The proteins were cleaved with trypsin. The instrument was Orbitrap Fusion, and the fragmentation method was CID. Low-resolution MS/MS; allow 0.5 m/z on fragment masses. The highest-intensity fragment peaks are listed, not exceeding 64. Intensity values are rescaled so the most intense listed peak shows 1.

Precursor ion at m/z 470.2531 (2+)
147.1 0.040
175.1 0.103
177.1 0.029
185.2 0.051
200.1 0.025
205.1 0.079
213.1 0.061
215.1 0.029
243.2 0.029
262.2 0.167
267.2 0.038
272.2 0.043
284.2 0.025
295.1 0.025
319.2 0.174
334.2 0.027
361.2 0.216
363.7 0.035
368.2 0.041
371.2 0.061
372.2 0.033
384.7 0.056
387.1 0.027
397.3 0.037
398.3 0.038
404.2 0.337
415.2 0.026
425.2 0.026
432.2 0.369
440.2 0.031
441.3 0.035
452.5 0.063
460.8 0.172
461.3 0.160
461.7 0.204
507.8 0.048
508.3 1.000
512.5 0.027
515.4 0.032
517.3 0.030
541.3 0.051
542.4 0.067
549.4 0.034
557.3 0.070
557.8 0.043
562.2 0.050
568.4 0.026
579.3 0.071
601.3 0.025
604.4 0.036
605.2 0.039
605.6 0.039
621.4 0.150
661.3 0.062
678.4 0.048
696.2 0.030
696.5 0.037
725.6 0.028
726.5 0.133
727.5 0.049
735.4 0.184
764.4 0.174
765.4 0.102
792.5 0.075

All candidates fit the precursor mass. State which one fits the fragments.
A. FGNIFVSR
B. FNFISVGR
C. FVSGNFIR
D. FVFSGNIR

Candidate A, FGNIFVSR. Matches among the b and y ions: 14 for A, 5 for B, 5 for C and 3 for D.

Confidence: almost certain, 99%
Fragment annotation: {"y1": 175.1, "y2": 262.2, "y3": 361.2, "y4": 508.3, "y5": 621.4, "y6": 735.4, "y7": 792.5, "b2": 205.1, "b3": 319.2, "b4": 432.2, "b5": 579.3, "b6": 678.4, "y5-NH3": 604.4, "b4-NH3": 415.2, "b6-NH3": 661.3, "a2": 177.1, "a4": 404.2, "precursor-H2O²⁺": 461.3}